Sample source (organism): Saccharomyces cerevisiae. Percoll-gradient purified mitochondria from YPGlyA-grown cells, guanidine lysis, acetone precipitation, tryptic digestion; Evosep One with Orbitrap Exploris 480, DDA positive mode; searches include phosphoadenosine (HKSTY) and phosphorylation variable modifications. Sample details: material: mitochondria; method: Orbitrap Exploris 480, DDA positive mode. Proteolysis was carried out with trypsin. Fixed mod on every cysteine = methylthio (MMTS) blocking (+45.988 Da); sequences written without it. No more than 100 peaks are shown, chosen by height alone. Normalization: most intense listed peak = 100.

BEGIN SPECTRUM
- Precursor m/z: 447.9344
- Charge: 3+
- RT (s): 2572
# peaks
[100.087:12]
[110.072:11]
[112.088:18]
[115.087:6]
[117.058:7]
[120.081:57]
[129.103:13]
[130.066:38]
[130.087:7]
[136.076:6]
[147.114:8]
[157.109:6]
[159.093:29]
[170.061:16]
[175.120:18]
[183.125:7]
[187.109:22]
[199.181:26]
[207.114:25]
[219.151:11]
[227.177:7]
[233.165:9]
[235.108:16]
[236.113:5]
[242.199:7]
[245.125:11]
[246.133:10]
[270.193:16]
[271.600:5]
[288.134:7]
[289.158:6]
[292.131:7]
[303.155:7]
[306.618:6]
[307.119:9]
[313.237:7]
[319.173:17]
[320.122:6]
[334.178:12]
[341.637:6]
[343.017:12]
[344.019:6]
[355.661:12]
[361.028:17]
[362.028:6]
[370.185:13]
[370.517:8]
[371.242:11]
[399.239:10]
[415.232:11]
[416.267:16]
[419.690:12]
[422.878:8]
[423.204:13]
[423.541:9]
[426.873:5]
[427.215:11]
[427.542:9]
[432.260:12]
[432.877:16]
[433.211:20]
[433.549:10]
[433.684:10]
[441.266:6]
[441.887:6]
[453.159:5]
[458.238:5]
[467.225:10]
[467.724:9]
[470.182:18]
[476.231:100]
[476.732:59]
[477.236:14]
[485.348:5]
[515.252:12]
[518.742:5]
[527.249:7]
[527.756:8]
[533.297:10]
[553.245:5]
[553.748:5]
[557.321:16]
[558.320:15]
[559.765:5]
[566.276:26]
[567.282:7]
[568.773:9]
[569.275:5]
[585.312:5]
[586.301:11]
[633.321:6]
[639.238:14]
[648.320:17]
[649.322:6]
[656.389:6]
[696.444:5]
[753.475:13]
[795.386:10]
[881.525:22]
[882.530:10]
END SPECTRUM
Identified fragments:
mz,ion
120.081,F immonium
199.181,a(2)
881.525,y(9)
129.103,y(1)-H2O
882.530,y(9) M+1
147.114,y(1)
130.087,y(1)-NH3
227.177,b(2)
441.266,y(9)^2
485.348,y(4)
696.444,y(6)
Proposed sequence: LLSFGAGPNPLKK
Chance of being right: 0.90
Other contenders: none
PTMs: none | Chemical formula: C63H104N16O16 | Calculated monoisotopic mass: 1340.7816 Da | Error: -0.2 ppm | Share of listed intensity explained: 13% | Bonds covered: 5 of 12 | From protein: MIOREX complex component 2 (COQ11, Q05892) | Location: 105-117 | Taxon: Saccharomyces cerevisiae | Observed mass: 1340.781 Da | Residues the ladder does not order: S3-F4, G5-G7, P8-N9, P10-K12